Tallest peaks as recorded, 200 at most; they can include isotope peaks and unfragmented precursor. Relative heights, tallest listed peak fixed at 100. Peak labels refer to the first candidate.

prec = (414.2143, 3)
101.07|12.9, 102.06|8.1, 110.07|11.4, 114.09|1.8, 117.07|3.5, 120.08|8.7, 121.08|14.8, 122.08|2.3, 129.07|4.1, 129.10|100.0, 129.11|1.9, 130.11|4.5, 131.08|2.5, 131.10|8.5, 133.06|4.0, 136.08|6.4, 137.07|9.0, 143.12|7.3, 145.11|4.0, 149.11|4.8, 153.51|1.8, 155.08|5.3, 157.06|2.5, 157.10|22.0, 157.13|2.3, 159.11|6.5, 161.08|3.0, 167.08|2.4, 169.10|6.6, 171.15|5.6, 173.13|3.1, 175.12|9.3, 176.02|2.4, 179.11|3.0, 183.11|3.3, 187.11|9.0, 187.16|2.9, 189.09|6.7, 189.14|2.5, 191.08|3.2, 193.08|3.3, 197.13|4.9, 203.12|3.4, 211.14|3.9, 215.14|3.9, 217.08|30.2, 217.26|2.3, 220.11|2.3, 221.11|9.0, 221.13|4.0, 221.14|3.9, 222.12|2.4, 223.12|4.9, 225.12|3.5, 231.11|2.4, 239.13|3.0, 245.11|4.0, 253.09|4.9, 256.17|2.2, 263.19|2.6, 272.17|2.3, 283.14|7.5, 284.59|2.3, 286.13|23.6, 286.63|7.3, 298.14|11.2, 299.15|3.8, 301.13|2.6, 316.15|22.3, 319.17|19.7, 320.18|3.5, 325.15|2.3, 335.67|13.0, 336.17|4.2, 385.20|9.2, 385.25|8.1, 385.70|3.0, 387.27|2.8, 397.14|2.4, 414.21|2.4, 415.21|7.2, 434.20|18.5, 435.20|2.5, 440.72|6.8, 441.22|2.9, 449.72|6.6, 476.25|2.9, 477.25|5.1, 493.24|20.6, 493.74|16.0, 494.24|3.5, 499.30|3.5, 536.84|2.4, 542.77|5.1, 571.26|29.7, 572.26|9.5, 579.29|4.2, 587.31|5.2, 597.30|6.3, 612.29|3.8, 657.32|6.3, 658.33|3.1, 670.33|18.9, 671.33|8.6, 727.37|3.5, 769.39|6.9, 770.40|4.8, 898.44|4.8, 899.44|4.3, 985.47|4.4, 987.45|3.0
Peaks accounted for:
mz,ion
102.06,immonium E
110.07,immonium H
129.10,a2
130.11,a2 iso1
157.10,b2
159.11,int(VS-28)
169.10,int(VS-18)
175.12,y1
187.11,int(VS)
189.09,int(SE-28)
217.08,int(SE)
253.09,int(HD)
256.17,b3
286.13,y5^2
286.63,y5^2 iso1
298.14,int(VSE-18)
316.15,int(VSE)
319.17,y3
320.18,y3 iso1
335.67,y6^2
336.17,y6^2 iso1
385.20,y7^2
385.70,y7^2 iso1
397.14,int(HDSG)
434.20,y4
435.20,y4 iso1
440.72,y8-18^2
441.22,y8-18^2 iso1
449.72,y8^2
493.24,y9^2
493.74,y9^2 iso1
494.24,y9^2 iso2
542.77,y10^2
571.26,y5
572.26,y5 iso1
670.33,y6
671.33,y6 iso1
769.39,y7
770.40,y7 iso1
898.44,y8
899.44,y8 iso1
985.47,y9
Sequence: GVVSEVVHDSGR
Assignment confidence: 99%
PTMs: none; Molecular formula: C51H85N17O19; Monoisotopic mass: 1239.6208 Da; Bond coverage: 9 of 11; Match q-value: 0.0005; Order not shown by the fragments: G1-V2, S10-G11

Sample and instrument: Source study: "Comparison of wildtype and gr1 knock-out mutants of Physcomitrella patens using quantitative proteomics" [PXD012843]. The sample was taken from Physcomitrium patens. The sample: material: protonema; treatment: low light; mixed genotypes: wild type background (plastid roGFP2 sensor line) and gr1 knockout. The enzyme used for digestion was trypsin. Instrument used: Q Exactive. Fragmentation used: HCD.